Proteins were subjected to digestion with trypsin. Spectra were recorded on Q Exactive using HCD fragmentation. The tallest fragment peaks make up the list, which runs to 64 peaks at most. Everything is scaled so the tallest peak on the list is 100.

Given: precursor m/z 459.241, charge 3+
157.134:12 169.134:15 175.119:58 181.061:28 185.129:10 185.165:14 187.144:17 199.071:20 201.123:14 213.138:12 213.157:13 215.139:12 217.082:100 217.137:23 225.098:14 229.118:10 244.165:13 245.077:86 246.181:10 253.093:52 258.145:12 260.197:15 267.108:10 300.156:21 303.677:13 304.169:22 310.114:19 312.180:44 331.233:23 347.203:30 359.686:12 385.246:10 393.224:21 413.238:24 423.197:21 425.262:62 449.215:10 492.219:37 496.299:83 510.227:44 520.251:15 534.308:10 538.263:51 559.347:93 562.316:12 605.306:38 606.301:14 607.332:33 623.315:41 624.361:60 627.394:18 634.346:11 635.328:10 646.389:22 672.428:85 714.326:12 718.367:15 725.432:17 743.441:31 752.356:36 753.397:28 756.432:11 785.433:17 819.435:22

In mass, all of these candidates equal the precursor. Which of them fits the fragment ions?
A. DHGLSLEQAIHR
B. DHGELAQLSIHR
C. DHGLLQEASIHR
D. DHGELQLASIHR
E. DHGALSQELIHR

Choose A, DHGLSLEQAIHR.

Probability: 99%
Peak identities:
int AI-CO 157.13
y1 175.12
int AI 185.13
int LS 201.12
y3²⁺ 213.14
a2 225.10
b2 253.09
int GLS 258.15
y5-NH3²⁺ 304.17
b3 310.11
y2 312.18
b4 423.20
y3 425.26
b5-H2O 492.22
y4 496.30
b5 510.23
y10²⁺ 562.32
b6-H2O 605.31
y5-NH3 607.33
b6 623.32
y5 624.36
b7 752.36
y6 753.40